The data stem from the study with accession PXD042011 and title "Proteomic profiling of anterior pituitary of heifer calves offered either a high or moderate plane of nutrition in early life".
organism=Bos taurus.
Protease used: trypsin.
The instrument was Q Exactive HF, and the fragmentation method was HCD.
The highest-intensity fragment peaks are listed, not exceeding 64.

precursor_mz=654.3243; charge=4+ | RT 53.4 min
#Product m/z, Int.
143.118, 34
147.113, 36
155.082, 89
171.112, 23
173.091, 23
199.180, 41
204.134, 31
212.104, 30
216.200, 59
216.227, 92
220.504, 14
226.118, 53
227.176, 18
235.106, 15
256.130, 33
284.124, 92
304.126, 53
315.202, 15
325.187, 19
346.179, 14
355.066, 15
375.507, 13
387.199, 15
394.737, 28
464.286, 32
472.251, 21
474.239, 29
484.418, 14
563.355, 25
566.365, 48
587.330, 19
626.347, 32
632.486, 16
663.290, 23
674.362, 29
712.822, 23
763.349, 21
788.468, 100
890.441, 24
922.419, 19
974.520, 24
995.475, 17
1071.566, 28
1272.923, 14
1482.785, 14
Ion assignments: 147.113: y1 +K, 204.134: y2 +G, 464.286: y4 +FL, 563.355: y5 +V, 788.468: y7 +PQ, 394.737: y7^2, 995.475: b8, 256.130: b4-NH3^2, 663.290: b11-H2O^2, 712.822: b12-H2O^2, 763.349: b13-H2O^2, 284.124: internal-PGE, 325.187: internal-PQV
Likeliest peptide: ERIEGC(+57.02)HIC(+57.02)TSVTPGEPQVFLGK
Probability correct: 90%
Mods: carbamidomethylation on C6 and carbamidomethylation on C9
Formula: C112H180N32O36S2
Monoisotopic mass: 2613.2679 Da
Precursor error: +0.1 ppm
Bonds covered: 6 of 22
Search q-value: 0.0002
Measured neutral mass: 2613.268 Da
Order not fixed by the main ion series: E1-I8, C9-E16, P17-Q18, F20-L21